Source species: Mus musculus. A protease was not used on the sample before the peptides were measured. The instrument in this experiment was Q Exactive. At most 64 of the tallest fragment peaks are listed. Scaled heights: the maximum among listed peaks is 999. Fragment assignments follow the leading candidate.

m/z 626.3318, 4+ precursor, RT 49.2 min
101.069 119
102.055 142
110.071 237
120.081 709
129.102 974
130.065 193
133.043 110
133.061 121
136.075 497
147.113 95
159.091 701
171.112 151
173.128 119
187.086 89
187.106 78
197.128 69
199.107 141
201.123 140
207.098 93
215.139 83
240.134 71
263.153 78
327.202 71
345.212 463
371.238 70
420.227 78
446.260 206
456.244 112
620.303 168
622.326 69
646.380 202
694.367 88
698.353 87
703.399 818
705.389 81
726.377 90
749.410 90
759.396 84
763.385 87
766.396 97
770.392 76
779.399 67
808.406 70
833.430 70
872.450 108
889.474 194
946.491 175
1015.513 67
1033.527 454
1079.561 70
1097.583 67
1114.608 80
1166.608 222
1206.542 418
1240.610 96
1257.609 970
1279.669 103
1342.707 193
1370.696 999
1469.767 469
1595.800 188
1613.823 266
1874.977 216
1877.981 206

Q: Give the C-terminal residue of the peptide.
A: Lysine, symbol K.

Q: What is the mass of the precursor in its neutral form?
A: With 1.00728 as the proton mass, (m/z − 1.00728) × 4 = 2501.298 Da.

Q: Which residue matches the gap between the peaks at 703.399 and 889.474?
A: Measured gap 186.075 versus residue mass 186.079: a match to tryptophan (W).

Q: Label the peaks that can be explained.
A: 147.113 [y1], 345.212 [y3], 446.260 [y4], 646.380 [y6], 703.399 [y7], 889.474 [y8], 946.491 [y9], 1033.527 [y10], 199.107 [b2], 327.202 [b3], 456.244 [b4], 1097.583 [b10], 1257.609 [b11], 1370.696 [b12], 1469.767 [b13], 1613.823 [b15], 129.102 [y1-H2O], 872.450 [y8-NH3], 1015.513 [y10-H2O], 620.303 [b11-H2O²⁺], 726.377 [b13-H2O²⁺], 770.392 [b14-NH3²⁺], 1595.800 [b15-H2O], 171.112 [a2], 1342.707 [a12], 173.128 [int(SI-CO)], 187.106 [int(VS)], 197.128 [int(IT-H2O)], 201.123 [int(SI)], 215.139 [int(IT)], 102.055 [immonium E], 133.043 [immonium C(cam)], 159.091 [immonium W]

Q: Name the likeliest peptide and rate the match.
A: PTKEPKLDSTC[Carbamidomethyl]LVSGWGSITPTK (confidence 0.90)

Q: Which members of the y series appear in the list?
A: y1, y3, y4, y6, y7, y8, y9 and y10.

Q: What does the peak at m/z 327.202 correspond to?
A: At m/z 327.202 the ion is b3, which denotes the first 3 residues (PTK), charge 1+.

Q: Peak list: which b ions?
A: b2, b3, b4, b10, b11, b12, b13 and b15.

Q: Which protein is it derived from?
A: Kallikrein 1-related peptidase b16 (Klk1b16, P04071), residues 142 to 164.